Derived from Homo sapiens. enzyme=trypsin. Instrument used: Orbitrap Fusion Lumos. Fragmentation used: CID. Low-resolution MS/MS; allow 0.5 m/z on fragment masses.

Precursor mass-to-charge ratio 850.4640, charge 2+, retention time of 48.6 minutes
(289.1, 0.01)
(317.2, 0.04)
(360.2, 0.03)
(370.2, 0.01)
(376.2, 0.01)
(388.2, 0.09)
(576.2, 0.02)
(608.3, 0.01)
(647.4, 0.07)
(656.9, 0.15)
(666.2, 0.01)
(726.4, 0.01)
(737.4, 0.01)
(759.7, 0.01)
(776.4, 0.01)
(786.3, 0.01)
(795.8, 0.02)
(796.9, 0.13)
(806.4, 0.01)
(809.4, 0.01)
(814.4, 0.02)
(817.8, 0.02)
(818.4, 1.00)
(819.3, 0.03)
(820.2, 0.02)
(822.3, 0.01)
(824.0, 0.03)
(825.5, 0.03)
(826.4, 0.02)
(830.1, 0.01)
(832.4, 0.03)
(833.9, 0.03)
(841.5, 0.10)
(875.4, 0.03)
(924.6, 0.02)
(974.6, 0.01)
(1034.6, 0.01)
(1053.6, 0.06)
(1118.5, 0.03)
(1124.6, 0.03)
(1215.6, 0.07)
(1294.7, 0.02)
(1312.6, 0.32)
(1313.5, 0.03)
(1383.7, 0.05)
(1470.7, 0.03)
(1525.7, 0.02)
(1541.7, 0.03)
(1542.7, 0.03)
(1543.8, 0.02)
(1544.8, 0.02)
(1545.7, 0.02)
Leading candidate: (tmt)-SAPPGSVVEASSNLR
Match confidence: 99%
Elemental formula: C69[13C]4H123N20[15N]O25
Theoretical neutral mass: 1698.9104 Da
Bond coverage: 9 of 14
Species: Homo sapiens
Observed mass: 1698.913 Da
Peptide ends: one end was not made by the enzyme
Identified fragments: 647.4 y6, 875.4 y8, 1118.5 y11, 1215.6 y12, 1312.6 y13, 656.9 y13++, 1383.7 y14, 317.2 b1, 388.2 b2, 726.4 b6, 825.5 b7, 924.6 b8, 1053.6 b9, 1124.6 b10, 1294.7 y13-H2O, 370.2 b2-H2O, 289.1 a1, 360.2 a2, 841.5 prec-H2O++, 1313.5 y13 13C